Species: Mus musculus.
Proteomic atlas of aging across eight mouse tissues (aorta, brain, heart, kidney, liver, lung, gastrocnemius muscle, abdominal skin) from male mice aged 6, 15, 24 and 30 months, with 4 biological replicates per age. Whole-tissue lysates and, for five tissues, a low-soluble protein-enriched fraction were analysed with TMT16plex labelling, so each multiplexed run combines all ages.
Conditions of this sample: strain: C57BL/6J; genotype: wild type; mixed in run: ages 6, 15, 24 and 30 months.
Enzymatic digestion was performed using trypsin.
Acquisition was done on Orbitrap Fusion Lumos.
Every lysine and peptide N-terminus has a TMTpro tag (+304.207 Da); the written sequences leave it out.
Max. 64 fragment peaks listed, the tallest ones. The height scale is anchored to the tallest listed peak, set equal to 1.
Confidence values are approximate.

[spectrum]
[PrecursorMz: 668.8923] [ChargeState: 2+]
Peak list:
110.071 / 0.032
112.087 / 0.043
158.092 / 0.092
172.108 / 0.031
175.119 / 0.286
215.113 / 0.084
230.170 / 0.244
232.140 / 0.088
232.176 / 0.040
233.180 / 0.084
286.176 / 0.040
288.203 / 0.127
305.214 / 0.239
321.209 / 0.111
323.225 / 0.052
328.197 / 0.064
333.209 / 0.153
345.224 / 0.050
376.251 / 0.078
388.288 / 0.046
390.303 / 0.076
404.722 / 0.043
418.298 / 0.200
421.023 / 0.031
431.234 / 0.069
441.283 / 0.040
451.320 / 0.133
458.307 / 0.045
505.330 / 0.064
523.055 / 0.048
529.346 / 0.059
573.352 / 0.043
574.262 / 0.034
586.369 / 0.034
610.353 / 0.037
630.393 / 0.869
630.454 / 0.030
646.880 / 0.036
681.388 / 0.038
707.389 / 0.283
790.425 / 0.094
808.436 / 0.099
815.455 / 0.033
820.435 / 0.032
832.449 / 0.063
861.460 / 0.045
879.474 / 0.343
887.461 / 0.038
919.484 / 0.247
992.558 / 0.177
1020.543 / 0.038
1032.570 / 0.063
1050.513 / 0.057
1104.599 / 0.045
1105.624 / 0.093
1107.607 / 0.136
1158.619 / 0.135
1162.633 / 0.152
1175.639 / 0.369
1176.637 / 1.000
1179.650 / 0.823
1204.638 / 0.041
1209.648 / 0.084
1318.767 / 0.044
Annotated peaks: 630.393 = y6, 879.474 = b6, 175.119 = y1, 707.389 = b4, 919.484 = y9, 305.214 = cleaved tag, 418.298 = b1, 992.558 = b7, 808.436 = b5, 790.425 = b5-18, 158.092 = y1-17, 232.140 = y2, 215.113 = y2-17, 390.303 = a1, 328.197 = y3-17, 505.330 = b2, 832.449 = y8, 529.346 = y5, 345.224 = y3, 458.307 = y4, 861.460 = b6-18, 112.087 = Imm-R-17, 441.283 = y4-17, 286.176 = int TAL
ID: LSSDTALLGR (99%)
Calculated monoisotopic mass: 1335.7683 Da; Precursor mass error: +1.3 ppm; Bond coverage: 8 of 9; Protein: ATP-binding cassette sub-family B member 10, mitochondrial (Abcb10, Q9JI39); Protein positions: 240-249; Taxon: Mus musculus; Order not fixed by the main ion series: S3-D4